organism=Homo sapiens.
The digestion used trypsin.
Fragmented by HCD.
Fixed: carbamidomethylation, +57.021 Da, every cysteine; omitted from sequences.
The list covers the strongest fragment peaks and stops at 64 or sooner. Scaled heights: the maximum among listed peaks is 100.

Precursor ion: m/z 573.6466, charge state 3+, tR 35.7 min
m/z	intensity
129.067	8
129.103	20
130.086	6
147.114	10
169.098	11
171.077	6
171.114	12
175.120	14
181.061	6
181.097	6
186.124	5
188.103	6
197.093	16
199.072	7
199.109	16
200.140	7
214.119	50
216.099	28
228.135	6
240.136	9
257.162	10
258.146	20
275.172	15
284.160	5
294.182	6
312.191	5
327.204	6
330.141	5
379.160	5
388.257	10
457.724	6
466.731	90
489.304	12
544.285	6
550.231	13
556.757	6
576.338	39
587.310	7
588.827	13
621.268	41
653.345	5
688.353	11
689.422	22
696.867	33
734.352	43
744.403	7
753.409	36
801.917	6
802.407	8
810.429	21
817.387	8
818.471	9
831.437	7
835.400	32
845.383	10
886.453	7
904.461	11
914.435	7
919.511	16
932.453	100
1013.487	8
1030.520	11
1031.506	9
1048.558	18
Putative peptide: VNLSEKETEISTIQK (prob. 99%)
PTMs: none; Calculated monoisotopic mass: 1717.9098 Da; Mass error: +4.8 ppm; Explained intensity: 43%; Protein match: Centromere-associated protein E (CENPE, Q02224); Position in protein: 1498-1512; Measured neutral mass: 1717.918 Da; Order not fixed by the main ion series: none
Matched peaks:
ion	m/z
y1-H2O+	129.10
y1-NH3+	130.09
y1+	147.11
a2+	186.12
b2-NH3+	197.09
internal NL-CO	200.14
b2+	214.12
internal NL	228.14
y2-H2O+	257.16
y2-NH3+	258.15
y2+	275.17
b3+	327.20
y3+	388.26
y4+	489.30
y5+	576.34
y10++	588.83
y11++	653.35
y12-NH3++	688.35
y6+	689.42
y12++	696.87
y13-H2O++	744.40
y13++	753.41
y14-NH3++	801.92
y14++	810.43
y7+	818.47
y8+	919.51
b9-NH3+	1013.49
y9+	1048.56